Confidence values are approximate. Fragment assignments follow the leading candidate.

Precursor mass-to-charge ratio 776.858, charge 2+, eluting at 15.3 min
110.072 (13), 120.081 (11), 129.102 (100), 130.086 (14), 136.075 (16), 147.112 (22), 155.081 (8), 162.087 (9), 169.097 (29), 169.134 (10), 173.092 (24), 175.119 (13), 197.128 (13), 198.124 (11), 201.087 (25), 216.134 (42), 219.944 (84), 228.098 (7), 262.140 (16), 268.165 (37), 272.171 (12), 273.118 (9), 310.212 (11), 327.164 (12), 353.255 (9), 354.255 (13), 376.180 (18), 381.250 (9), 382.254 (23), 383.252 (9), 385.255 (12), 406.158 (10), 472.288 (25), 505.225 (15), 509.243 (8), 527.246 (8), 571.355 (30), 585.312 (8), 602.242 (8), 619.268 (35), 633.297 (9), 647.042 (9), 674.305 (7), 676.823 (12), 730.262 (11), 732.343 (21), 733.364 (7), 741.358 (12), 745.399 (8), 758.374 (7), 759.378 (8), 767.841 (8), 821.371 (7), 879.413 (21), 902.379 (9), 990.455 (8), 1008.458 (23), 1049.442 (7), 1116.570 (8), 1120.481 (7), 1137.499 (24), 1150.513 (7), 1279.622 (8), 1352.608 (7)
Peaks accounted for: y1+ 147.112; y2+ 262.140; y3+ 376.180; y4+ 505.225; y5+ 619.268; y6+ 732.343; y7+ 879.413; y8+ 1008.458; y9+ 1137.499; y10++ 633.297; y11+ 1352.608; y11++ 676.823; b2+ 201.087; b6+ 674.305; b7+ 821.371; y1-H2O+ 129.102; y1-NH3+ 130.086; y5-NH3+ 602.242; y8-H2O+ 990.455; y9-NH3+ 1120.481; b5-H2O+ 527.246; a2+ 173.092; prec-H2O++ 767.841; internal-EEF 406.158; imm F 120.081
Sequence: AESKEEFINENDK - almost certain, 99%
Monoisotopic mass: 1551.7053 Da
Explained intensity: 44%
Bonds covered: 11 of 12
Source protein: Erythrocyte membrane-associated antigen (PF3D7_0703500, Q8IC35)
Protein positions: 823-835
Residues whose order the peaks leave open: A1-E2

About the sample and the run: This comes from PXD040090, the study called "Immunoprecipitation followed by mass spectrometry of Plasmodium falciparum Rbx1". The sample is from Plasmodium falciparum 3D7. Recorded for this sample: genotype: episomal PfRbx1-myc expression; treatment: Myc-Trap immunoprecipitation; extract: anti-Myc immunoprecipitate eluate. The digestion used trypsin. Recorded with HCD fragmentation (instrument: Q Exactive HF).